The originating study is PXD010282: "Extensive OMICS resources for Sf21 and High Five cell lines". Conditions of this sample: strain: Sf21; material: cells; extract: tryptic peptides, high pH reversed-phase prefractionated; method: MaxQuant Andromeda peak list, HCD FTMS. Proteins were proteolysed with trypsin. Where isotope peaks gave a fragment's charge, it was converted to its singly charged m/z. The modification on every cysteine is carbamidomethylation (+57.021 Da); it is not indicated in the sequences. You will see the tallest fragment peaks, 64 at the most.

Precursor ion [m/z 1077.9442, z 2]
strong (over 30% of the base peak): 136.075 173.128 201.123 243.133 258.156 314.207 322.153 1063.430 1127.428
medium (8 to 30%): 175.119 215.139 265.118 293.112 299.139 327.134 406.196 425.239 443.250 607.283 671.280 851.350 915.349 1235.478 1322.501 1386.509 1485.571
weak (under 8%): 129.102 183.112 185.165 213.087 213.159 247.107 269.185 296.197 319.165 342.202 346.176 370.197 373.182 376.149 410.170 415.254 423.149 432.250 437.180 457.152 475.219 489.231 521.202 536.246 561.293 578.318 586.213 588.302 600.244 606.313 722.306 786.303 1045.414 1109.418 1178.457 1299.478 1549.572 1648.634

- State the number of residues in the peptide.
  A total of 18 residues.

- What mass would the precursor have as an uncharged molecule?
  2153.874 Da [(m/z − 1.00728) × 2].

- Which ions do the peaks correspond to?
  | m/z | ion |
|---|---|
| 1063.430 | y(9)-CH4SO |
| 201.123 | b(2) |
| 258.156 | y(2)-CH4SO |
| 173.128 | a(2) |
| 1127.428 | y(9) |
| 243.133 | LE internal |
| 322.153 | y(2) |
| 136.075 | Imm-Y |
| 314.207 | b(3) |
| 607.283 | y(5)-CH4SO |
| 443.250 | b(4) |
| 406.196 | LEY internal |
| 851.350 | y(7)-CH4SO |
| 299.139 | YY-CO internal |
| 1485.571 | y(13)-CH4SO |
| 1235.478 | y(11)-CH4SO |
| 671.280 | y(5) |
| 1386.509 | y(12) |
| 175.119 | y(1) |
| 293.112 | EY internal |
| 215.139 | LE-CO internal |
| 265.118 | EY-CO internal |
| 915.349 | y(7) |
| 327.134 | YY internal |
| 425.239 | b(4)-H2O |
| 1648.634 | y(14)-CH4SO |
| 588.302 | b(5)-H2O |
| 1299.478 | y(11) |
| 722.306 | y(6)-CH4SO |
| 296.197 | b(3)-H2O |
| 1549.572 | y(13) |
| 423.149 | YSGD internal |
| 213.159 | VL internal |
| 373.182 | y(3)-CH4SO |
| 415.254 | a(4) |
| 342.202 | VLE internal |
| 786.303 | y(6) |
| 213.087 | DP internal |
| 437.180 | y(3) |
| 600.244 | y(4) |
| 185.165 | VL-CO internal |
| 536.246 | y(4)-CH4SO |
| 1109.418 | y(9)-H2O |
| 1178.457 | y(10)-CH4SO |
| 457.152 | DPDE internal |
| 578.318 | a(5) |
| 606.313 | b(5) |
| 183.112 | b(2)-H2O |

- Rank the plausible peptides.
  TVLEYYSGDPDEDAYDM[Oxidation]R - firm

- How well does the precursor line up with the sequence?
  Calculated m/z 1077.9440 implies an error of +0.1 ppm.